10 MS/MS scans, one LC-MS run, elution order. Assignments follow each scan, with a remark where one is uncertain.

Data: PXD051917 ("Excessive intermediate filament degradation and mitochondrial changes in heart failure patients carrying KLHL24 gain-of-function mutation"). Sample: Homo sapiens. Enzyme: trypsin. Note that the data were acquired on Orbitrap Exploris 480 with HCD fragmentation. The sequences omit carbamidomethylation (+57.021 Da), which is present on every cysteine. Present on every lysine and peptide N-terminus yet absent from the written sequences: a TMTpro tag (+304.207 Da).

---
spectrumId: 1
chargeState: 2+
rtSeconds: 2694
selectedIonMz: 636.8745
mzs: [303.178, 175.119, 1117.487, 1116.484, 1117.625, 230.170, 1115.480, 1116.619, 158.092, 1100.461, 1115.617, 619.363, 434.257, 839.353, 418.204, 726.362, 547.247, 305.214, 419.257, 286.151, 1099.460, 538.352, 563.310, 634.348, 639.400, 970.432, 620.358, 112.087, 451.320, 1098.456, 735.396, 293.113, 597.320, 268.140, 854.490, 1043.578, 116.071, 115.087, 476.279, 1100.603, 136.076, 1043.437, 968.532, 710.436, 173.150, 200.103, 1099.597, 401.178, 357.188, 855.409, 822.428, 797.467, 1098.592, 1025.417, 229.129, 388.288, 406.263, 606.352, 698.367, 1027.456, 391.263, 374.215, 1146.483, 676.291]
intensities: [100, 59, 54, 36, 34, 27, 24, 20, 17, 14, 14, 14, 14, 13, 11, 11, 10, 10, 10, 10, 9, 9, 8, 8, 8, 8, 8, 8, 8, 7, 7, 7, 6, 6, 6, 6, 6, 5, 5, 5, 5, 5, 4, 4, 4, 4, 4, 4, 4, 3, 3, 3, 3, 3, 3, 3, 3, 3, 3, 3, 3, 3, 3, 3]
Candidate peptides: {"NGSATSK": 0.90}
Modifications: only the fixed ones
Share of listed intensity explained: 13%
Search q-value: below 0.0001
Source protein: Reticulon-4 (RTN4, Q9NQC3)
Fragment annotation: intact tag at 305.214 | a1+ at 391.263 | b1+ at 419.257 | y1+ at 451.320 | b2+ at 476.279 | y2+ at 538.352 | b3+ at 563.310 | a4+ at 606.352 | b4+ at 634.348 | y3+ at 639.400 | y4+ at 710.436 | b5+ at 735.396 | y5+ at 797.467 | b6+ at 822.428 | y6+ at 854.490
Apparently also in the isolation window: EYEEDGAR (2+), giving y1+ at 175.119 | y3+ at 303.178 | y4+ at 418.204 | y5+ at 547.247 | b2+ at 597.320 | y6+ at 676.291 | b3+ at 726.362 | y7+ at 839.353 | b4+ at 855.409 | b5+ at 970.432 | b6+ at 1027.456

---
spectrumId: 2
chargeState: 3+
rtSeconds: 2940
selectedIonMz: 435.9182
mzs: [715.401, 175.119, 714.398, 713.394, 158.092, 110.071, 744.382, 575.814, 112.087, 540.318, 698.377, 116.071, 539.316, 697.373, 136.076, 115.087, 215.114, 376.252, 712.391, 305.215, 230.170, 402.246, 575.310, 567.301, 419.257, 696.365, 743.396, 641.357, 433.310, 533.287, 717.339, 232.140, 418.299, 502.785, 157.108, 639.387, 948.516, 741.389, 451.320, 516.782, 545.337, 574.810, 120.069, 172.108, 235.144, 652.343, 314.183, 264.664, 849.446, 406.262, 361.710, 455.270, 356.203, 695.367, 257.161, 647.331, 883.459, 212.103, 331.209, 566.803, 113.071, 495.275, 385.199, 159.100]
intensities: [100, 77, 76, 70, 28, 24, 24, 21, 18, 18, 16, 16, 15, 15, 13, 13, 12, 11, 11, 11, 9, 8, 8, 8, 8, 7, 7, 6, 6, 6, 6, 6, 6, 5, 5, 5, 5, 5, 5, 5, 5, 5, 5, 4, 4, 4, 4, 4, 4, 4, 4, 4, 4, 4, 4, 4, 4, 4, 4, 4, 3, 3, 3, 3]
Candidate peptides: {"TRPNMGAVR": 0.98}
Modifications: only the fixed ones
Share of listed intensity explained: 25%
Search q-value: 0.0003
Source protein: Histone-lysine N-methyltransferase SETDB1 (SETDB1, Q15047)
Fragment annotation: imm(R-NH3) at 112.087 | y1-H2O+ at 157.108 | y1-NH3+ at 158.092 | y1+ at 175.119 | y2-NH3+ at 257.161 | intact tag at 305.215 | y4+ at 402.246 | b1+ at 406.262 | b7++ at 516.782 | y5+ at 533.287 | b2-NH3+ at 545.337 | y6+ at 647.331 | y7+ at 744.382 | y8-NH3+ at 883.459

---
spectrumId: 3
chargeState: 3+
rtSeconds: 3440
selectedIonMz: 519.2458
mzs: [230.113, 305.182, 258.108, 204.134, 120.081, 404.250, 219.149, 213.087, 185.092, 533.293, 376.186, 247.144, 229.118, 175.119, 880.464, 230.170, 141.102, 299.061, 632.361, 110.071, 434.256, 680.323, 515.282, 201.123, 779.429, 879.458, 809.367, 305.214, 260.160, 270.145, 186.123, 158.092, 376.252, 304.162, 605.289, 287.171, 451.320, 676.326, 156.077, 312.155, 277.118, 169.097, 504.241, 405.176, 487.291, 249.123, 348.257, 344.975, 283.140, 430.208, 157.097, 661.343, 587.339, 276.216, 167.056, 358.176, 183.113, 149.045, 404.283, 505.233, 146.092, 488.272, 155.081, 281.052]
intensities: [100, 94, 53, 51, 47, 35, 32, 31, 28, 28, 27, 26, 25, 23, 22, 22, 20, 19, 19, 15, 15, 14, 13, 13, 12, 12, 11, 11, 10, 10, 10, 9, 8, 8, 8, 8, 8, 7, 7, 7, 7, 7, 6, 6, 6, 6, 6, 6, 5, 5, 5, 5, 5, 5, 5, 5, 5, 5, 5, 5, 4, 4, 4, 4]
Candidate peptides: {"EMDEAATAEER": 0.90}
Modifications: only the fixed ones
Share of listed intensity explained: 11%
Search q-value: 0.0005
Source protein: Eukaryotic translation initiation factor 4 gamma 1 (EIF4G1, Q04637)
Fragment annotation: y1-NH3+ at 158.092 | y1+ at 175.119 | y2+ at 304.162 | intact tag at 305.214 | b1+ at 434.256 | y4+ at 504.241 | y5+ at 605.289 | y6+ at 676.326 | b3+ at 680.323 | b4+ at 809.367

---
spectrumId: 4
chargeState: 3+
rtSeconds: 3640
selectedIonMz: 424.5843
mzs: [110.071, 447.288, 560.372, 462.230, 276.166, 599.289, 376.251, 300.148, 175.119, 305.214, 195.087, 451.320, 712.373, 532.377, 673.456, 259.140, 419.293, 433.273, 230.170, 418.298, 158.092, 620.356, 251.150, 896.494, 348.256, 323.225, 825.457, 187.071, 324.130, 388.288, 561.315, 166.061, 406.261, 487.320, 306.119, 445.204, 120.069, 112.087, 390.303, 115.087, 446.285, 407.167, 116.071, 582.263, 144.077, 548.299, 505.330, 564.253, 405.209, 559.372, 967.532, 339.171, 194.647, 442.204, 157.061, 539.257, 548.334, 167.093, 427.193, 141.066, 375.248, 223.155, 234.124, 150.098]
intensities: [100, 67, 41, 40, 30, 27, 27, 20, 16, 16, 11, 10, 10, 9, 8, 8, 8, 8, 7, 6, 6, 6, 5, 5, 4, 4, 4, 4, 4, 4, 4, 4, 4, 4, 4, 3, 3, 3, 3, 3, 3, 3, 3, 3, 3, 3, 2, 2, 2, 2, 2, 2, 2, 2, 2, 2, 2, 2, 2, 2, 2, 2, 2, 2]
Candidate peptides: {"AALLHGETR": 0.99}
Modifications: only the fixed ones
Share of listed intensity explained: 81%
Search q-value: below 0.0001
Source protein: Ribonuclease P protein subunit p30 (RPP30, P78346)
Fragment annotation: imm(H) at 110.071 | imm(R-NH3) at 112.087 | y1-NH3+ at 158.092 | int(HG-CO) at 167.093 | y1+ at 175.119 | int(GE) at 187.071 | int(HG) at 195.087 | int(LH-CO) at 223.155 | int(LH) at 251.150 | y2-NH3+ at 259.140 | y2+ at 276.166 | y5++ at 300.148 | intact tag at 305.214 | int(HGE-H2O) at 306.119 | int(HGE) at 324.130 | a1+ at 348.256 | b1+ at 376.251 | y3+ at 405.209 | a2+ at 419.293 | y4-NH3+ at 445.204 | b2+ at 447.288 | y4+ at 462.230 | a3+ at 532.377 | b3+ at 560.372 | y5-NH3+ at 582.263 | y5+ at 599.289 | b4+ at 673.456 | y6+ at 712.373 | y7+ at 825.457 | y8+ at 896.494

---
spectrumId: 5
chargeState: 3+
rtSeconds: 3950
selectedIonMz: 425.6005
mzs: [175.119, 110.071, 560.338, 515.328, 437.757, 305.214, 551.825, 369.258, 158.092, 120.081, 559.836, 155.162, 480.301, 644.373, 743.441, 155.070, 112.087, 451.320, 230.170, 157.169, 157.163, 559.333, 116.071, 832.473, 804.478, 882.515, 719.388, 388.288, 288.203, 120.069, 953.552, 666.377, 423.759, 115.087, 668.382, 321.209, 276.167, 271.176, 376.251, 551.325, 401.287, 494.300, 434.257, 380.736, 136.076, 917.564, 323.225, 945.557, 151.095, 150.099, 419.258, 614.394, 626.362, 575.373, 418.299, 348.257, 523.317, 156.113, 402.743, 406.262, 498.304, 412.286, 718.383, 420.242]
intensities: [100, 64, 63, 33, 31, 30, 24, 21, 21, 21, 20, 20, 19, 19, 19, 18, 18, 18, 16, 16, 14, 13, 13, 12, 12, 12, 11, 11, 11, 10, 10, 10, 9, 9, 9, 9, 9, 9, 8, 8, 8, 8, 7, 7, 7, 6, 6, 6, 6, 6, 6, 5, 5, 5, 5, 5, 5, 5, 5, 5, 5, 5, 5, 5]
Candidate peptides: {"ARVENIIR": 0.99}
Modifications: only the fixed ones
Share of listed intensity explained: 38%
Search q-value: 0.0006
Source protein: Prospero homeobox protein 1 (PROX1, Q92786)
Fragment annotation: imm(R-NH3) at 112.087 | y1-NH3+ at 158.092 | y1+ at 175.119 | y2-NH3+ at 271.176 | y2+ at 288.203 | intact tag at 305.214 | a1+ at 348.257 | b1+ at 376.251 | b4++ at 380.736 | y3+ at 401.287 | b5++ at 437.757 | b6++ at 494.300 | y4-NH3+ at 498.304 | y4+ at 515.328 | b3-NH3+ at 614.394 | y5-H2O+ at 626.362 | y5+ at 644.373 | y6+ at 743.441 | y7-NH3+ at 882.515

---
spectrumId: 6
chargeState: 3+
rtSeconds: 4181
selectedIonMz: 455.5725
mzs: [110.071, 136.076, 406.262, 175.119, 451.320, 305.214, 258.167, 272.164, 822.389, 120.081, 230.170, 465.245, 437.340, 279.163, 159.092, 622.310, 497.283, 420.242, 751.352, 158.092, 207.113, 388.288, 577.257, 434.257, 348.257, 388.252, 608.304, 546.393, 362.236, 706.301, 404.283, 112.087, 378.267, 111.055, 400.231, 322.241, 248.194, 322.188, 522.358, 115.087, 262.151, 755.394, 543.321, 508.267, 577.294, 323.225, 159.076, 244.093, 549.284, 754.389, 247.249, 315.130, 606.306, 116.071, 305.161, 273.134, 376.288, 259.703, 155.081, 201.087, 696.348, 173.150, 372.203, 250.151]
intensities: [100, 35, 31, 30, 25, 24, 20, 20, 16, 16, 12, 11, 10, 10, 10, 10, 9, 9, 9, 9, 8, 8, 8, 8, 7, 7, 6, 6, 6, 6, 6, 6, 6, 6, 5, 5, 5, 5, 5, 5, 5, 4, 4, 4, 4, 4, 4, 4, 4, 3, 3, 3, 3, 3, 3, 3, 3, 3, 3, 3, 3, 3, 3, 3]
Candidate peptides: {"THAENWFR": 0.99}
Modifications: only the fixed ones
Share of listed intensity explained: 51%
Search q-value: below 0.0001
Source protein: Zinc finger protein 512B (ZNF512B, Q96KM6)
Fragment annotation: imm(H) at 110.071 | imm(R-NH3) at 112.087 | imm(F) at 120.081 | y1-NH3+ at 158.092 | imm(W) at 159.092 | y1+ at 175.119 | int(AE) at 201.087 | int(EN) at 244.093 | b2++ at 272.164 | y2-NH3+ at 305.161 | intact tag at 305.214 | int(AEN) at 315.130 | y2+ at 322.188 | b4++ at 372.203 | a1+ at 378.267 | b1+ at 406.262 | y3+ at 508.267 | b2+ at 543.321 | y4+ at 622.310 | y5+ at 751.352 | y6+ at 822.389

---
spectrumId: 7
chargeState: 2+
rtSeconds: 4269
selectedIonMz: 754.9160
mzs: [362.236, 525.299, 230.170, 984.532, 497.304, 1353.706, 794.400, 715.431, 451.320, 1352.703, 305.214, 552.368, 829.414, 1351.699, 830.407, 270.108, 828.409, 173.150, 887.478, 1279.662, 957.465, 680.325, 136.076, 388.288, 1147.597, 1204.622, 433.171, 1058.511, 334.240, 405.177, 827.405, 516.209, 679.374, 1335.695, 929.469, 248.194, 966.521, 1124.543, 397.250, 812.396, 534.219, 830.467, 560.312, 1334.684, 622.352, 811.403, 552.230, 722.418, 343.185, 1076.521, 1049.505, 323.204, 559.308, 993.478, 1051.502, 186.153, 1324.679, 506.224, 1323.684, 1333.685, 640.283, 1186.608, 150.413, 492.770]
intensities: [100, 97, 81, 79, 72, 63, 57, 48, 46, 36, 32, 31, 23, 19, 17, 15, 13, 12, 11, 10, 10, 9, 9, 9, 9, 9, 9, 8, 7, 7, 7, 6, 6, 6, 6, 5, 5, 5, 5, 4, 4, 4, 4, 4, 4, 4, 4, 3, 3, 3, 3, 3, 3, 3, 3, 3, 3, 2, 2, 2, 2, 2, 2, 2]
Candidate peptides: {"GYPGDYTK": 0.99}
Modifications: only the fixed ones
Share of listed intensity explained: 62%
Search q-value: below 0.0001
Source protein: Trifunctional purine biosynthetic protein adenosine-3 (GART, P22102)
Fragment annotation: imm(Y) at 136.076 | int(PGD) at 270.108 | intact tag at 305.214 | a1+ at 334.240 | b1+ at 362.236 | int(YPGD) at 433.171 | y1+ at 451.320 | y6++ at 492.770 | a2+ at 497.304 | b2+ at 525.299 | int(PGDYT) at 534.219 | y2+ at 552.368 | b3+ at 622.352 | b4+ at 679.374 | y3+ at 715.431 | b5+ at 794.400 | y5+ at 887.478 | a6+ at 929.469 | b6+ at 957.465 | y6-H2O+ at 966.521 | y6+ at 984.532 | b7+ at 1058.511 | y7+ at 1147.597

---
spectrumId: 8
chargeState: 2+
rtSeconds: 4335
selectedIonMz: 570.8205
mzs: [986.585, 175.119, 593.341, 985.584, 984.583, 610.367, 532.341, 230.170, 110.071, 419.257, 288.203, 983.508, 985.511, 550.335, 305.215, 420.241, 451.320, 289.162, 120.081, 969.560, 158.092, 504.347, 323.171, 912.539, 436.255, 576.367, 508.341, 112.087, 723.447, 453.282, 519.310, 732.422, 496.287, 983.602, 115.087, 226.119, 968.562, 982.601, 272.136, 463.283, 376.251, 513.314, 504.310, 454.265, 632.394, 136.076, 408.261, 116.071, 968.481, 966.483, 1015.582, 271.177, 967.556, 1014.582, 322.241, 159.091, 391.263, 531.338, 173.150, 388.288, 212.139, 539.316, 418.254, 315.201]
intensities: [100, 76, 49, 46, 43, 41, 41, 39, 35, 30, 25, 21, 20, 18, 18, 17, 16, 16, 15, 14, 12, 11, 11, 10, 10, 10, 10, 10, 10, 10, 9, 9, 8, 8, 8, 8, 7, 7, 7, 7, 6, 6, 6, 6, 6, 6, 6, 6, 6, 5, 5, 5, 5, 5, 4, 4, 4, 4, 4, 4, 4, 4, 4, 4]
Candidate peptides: {"SALFENR": 0.98}
Modifications: only the fixed ones
Share of listed intensity explained: 17%
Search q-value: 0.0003
Source protein: Protein KTI12 homolog (KTI12, Q96EK9)
Fragment annotation: imm(R-NH3) at 112.087 | imm(F) at 120.081 | y1-NH3+ at 158.092 | y1+ at 175.119 | y2-NH3+ at 272.136 | y2+ at 289.162 | intact tag at 305.215 | b2+ at 463.283 | b3+ at 576.367

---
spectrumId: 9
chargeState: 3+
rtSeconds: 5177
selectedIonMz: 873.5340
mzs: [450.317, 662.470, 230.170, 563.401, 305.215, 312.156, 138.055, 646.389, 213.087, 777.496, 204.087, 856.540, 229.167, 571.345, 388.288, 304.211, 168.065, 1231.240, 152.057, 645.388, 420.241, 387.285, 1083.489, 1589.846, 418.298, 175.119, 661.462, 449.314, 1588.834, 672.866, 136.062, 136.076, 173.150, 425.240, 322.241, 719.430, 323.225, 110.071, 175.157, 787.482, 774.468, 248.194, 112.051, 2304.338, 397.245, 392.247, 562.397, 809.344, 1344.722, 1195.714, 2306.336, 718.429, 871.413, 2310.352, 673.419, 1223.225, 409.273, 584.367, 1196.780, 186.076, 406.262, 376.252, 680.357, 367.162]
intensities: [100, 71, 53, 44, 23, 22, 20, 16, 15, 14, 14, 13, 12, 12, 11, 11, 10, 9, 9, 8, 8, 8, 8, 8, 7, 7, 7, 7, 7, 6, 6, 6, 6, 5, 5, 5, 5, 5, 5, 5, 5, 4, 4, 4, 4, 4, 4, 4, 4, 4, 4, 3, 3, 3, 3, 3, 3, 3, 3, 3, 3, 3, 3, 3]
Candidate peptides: {"DAQEKLELAEKK": 0.60}
Fragment annotation: intact tag at 305.215 | a1+ at 392.247 | b1+ at 420.241 | y5+ at 1196.780

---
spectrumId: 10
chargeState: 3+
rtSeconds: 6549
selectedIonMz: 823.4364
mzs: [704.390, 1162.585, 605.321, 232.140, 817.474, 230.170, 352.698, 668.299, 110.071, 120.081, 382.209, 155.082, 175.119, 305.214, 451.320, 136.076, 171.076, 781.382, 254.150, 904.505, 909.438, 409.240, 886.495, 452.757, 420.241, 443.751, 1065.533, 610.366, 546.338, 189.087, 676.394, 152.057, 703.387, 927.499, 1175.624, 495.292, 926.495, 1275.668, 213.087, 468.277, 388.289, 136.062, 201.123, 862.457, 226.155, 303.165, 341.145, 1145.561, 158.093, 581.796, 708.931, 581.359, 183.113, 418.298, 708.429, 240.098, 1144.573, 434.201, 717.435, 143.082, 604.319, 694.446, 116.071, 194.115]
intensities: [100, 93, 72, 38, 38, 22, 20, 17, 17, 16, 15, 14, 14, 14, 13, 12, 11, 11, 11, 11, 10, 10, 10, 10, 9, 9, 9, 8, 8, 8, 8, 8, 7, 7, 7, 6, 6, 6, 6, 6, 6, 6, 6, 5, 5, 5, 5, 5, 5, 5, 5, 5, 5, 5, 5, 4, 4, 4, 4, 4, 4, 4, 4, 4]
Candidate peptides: {"DGQVISTSTLPGVQISFSDGR": 0.99}
Modifications: only the fixed ones
Share of listed intensity explained: 70%
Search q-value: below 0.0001
Source protein: Titin (TTN, Q8WZ42)
Fragment annotation: imm(F) at 120.081 | int(PG) at 155.082 | y1-NH3+ at 158.093 | int(ST-H2O) at 171.076 | y1+ at 175.119 | int(IS-H2O) at 183.113 | int(ST) at 189.087 | int(IS) at 201.123 | y2+ at 232.140 | int(PGV) at 254.150 | intact tag at 305.214 | int(PGVQ) at 382.209 | b1+ at 420.241 | y4+ at 434.201 | int(PGVQI) at 495.292 | y11++ at 581.796 | b3+ at 605.321 | y6+ at 668.299 | a4+ at 676.394 | b4+ at 704.390 | y7+ at 781.382 | b5+ at 817.474 | b6-H2O+ at 886.495 | b6+ at 904.505 | y8+ at 909.438 | y10+ at 1065.533 | y11-H2O+ at 1144.573 | y11-NH3+ at 1145.561 | y11+ at 1162.585 | b9-H2O+ at 1175.624 | y12+ at 1275.668